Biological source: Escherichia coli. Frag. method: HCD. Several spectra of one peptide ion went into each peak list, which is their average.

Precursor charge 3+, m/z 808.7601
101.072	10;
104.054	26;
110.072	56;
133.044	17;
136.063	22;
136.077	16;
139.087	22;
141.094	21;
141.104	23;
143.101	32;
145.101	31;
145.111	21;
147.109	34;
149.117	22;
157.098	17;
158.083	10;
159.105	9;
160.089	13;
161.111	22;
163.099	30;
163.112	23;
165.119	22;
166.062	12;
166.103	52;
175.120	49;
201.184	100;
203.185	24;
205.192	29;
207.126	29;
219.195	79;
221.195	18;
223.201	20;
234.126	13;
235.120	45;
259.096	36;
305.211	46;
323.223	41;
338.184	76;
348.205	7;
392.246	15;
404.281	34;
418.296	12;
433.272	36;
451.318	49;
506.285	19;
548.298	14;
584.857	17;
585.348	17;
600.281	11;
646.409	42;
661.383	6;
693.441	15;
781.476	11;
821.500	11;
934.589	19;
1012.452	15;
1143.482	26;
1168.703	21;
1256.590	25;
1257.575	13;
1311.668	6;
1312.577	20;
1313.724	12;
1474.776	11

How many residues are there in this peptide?
15 residues.

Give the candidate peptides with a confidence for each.
  (+304.21)-QGTTC(+57.02)C(+57.02)MIPHLQIEK(+304.21) [0.99]

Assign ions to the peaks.
101.072 is imm. Q | 104.054 is imm. M | 110.072 is imm. H | 133.044 is imm. C(cam) | 305.211 is cleaved tag | 433.272 is b1 | 451.318 is y1 | 584.857 is y7^2 | 693.441 is y3 | 821.500 is y4 | 934.589 is y5 | 1012.452 is b6 | 1143.482 is b7 | 1168.703 is y7 | 1256.590 is b8 | 1257.575 is b8+i

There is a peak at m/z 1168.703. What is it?
m/z 1168.703 is due to y7, that is, the last 7 residues (PHLQIEK), charge 1+.

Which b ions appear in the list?
b1, b6, b7 and b8.